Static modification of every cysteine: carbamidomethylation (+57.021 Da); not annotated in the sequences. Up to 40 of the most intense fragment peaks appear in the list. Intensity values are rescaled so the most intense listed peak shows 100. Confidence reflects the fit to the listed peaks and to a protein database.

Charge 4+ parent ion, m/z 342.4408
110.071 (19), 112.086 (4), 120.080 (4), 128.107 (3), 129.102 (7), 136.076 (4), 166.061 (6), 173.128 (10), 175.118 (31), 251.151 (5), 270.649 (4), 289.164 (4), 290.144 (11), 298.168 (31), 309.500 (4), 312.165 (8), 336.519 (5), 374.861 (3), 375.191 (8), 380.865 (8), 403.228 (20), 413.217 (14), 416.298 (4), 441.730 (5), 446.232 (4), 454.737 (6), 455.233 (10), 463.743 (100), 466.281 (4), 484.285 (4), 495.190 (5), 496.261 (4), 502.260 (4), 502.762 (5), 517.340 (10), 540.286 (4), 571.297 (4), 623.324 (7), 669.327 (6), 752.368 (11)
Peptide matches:
1. LIHGGNEETLRK, probability 0.90
Calculated mass: 1365.7365 Da; Precursor mass error: -1.7 ppm; Intensity explained: 14%; Cleavages seen: 4 of 11; Protein's organism: Mus musculus; Observed mass: 1365.734 Da; Order not shown by the fragments: G4-E8, L10-K12
Annotated peaks: H immonium 110.071, y4 517.340, y10 3+ 380.865, y1-H2O 129.102, y3 416.298, y9 2+ 502.260, R-NH3 immonium 112.086

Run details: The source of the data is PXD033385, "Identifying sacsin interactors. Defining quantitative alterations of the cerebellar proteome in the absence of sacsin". Organisms in this study: Homo sapiens and Mus musculus. Conditions of this sample: strain: C57BL/6; material: cerebellum; genotype: wild type; extract: whole tissue lysate (8 M urea); method: Orbitrap Exploris 480. Digestion protease: trypsin. Fragmentation technique: HCD.